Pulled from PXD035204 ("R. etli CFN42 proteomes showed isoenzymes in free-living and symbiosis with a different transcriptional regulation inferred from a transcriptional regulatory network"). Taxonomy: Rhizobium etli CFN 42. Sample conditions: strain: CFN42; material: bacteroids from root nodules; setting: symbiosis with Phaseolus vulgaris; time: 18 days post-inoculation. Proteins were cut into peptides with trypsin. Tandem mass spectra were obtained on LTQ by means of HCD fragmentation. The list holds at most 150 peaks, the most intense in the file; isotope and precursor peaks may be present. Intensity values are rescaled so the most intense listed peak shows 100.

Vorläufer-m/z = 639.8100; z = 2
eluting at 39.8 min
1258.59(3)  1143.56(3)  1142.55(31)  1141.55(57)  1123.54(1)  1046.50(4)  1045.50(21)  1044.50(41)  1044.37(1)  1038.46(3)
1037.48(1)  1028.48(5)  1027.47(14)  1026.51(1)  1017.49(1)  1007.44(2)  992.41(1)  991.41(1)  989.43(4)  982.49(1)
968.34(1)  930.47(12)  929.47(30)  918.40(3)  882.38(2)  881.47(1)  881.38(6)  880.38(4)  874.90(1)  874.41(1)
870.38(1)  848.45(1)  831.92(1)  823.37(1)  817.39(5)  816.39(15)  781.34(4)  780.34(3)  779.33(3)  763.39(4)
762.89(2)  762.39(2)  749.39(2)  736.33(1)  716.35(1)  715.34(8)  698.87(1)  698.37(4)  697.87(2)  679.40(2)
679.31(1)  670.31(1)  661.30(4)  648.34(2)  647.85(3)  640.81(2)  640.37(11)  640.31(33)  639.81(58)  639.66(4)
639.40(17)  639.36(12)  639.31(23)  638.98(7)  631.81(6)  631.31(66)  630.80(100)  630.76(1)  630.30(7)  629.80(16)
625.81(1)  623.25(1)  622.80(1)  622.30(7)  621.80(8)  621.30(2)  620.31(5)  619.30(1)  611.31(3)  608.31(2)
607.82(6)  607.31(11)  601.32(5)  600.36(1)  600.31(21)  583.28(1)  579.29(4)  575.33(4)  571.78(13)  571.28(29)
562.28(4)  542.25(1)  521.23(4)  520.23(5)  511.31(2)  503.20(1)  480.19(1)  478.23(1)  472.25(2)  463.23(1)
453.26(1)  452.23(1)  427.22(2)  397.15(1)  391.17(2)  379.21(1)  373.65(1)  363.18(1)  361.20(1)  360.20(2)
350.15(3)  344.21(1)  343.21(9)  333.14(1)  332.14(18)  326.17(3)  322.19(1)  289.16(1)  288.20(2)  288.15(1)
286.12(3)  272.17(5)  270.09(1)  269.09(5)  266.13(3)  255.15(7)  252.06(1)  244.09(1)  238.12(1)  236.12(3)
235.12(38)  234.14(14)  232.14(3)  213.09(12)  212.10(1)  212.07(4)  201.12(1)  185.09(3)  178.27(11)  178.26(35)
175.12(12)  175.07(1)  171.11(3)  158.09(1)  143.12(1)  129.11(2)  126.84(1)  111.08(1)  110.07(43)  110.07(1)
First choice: HPDLTDQEAPR
Assignment confidence: very strong
Chemical formula: C53H83N17O20
Precursor error: +4.2 ppm
Share of listed intensity explained: 69%
Protein: DNA helicase protein (RHE_PF00102, Q2JZJ1)
Protein's organism: Rhizobium etli
Annotation: 110.07 is imm. H; 111.08 is imm. H iso1; 158.09 is y1-NH3; 175.12 is y1; 185.09 is internal PD-CO; 213.09 is internal PD; 235.12 is b2; 236.12 is b2 iso1; 244.09 is internal DQ; 255.15 is y2-NH3; 272.17 is y2; 326.17 is internal PDL; 332.14 is b3-H2O; 333.14 is b3-H2O iso1; 343.21 is y3; 344.21 is y3 iso1; 350.15 is b3; 427.22 is internal PDLT; 463.23 is b4; 472.25 is y4; 562.28 is y10-H2O++; 571.28 is y10++; 571.78 is y10++ iso1; 583.28 is y5-NH3; 600.31 is y5; 601.32 is y5 iso1; 630.80 is precursor-H2O++; 631.31 is precursor-H2O++ iso1; 631.81 is precursor-H2O++ iso2; 639.81 is precursor++; 640.31 is precursor++ iso1; 640.81 is precursor++ iso2; 661.30 is b6-H2O; 670.31 is internal PDLTDQ; 679.31 is b6; 715.34 is y6; 716.35 is y6 iso1; 816.39 is y7; 817.39 is y7 iso1; 918.40 is b8-H2O; 929.47 is y8; 930.47 is y8 iso1; 989.43 is b9-H2O; 1007.44 is b9; 1027.47 is y9-NH3; 1028.48 is y9-NH3 iso1; 1044.50 is y9; 1045.50 is y9 iso1; 1046.50 is y9 iso2; 1123.54 is y10-H2O; 1141.55 is y10; 1142.55 is y10 iso1; 1143.56 is y10 iso2